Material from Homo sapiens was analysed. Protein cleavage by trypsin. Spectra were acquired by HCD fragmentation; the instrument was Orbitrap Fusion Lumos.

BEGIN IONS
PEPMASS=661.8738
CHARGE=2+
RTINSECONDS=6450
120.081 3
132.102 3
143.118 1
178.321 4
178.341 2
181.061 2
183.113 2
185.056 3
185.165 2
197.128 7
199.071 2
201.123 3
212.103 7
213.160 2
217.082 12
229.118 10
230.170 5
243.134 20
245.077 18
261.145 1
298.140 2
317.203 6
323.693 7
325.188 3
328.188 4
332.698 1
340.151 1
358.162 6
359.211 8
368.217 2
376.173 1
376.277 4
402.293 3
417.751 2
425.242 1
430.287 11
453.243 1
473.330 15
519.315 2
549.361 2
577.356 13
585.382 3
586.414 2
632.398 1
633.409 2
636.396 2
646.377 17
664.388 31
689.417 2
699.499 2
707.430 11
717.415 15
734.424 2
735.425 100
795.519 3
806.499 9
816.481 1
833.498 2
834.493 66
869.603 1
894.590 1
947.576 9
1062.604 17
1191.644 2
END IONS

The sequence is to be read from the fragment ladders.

Precursor m/z 661.8738, charge 2+, neutral mass 1321.733 Da.

The y ladder begins at 19.018 (water plus a proton) and is read from the C-terminus:
y1 132.102: +113.084 = L/I
y2 261.145: +129.043 = E
y3 376.173: +115.028 = D
Last y ion to MH+: 946.57 = an unread stretch

Stepping through the b ions from the N-terminus, beginning from a proton (1.007):
b1 317.203: +316.196 = S with the terminal +229.16
b2 430.287: +113.084 = L/I
b3 577.356: +147.069 = F
b4 664.388: +87.032 = S
b5 735.425: +71.037 = A
b6 834.493: +99.068 = V
b7 947.576: +113.083 = L/I
b8 1062.604: +115.028 = D
b9 1191.644: +129.040 = E
Subtracting water and the last b ion from MH+: 113.09 = L/I

Sequence matched: (+229.16)-SIFSAVLDEL (theoretical mass 1321.733 Da). The masses do not tell L from I, so that choice is not read from the ladders.

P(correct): 99%
Peak identities:
m/z 120.08: immonium F
m/z 132.10: y1
m/z 185.17: VL-CO internal
m/z 201.12: LD-CO internal
m/z 213.16: VL internal
m/z 217.08: DE-CO internal
m/z 229.12: LD internal
m/z 230.17: whole tag
m/z 243.13: y2-H2O
m/z 245.08: DE internal
m/z 261.15: y2
m/z 317.20: b1
m/z 328.19: VLD internal
m/z 358.16: y3-H2O
m/z 376.17: y3
m/z 402.29: a2
m/z 430.29: b2
m/z 549.36: a3
m/z 577.36: b3
m/z 636.40: a4
m/z 646.38: b4-H2O
m/z 664.39: b4
m/z 707.43: a5
m/z 717.42: b5-H2O
m/z 735.43: b5
m/z 806.50: a6
m/z 816.48: b6-H2O
m/z 834.49: b6
m/z 947.58: b7
m/z 1062.60: b8
m/z 1191.64: b9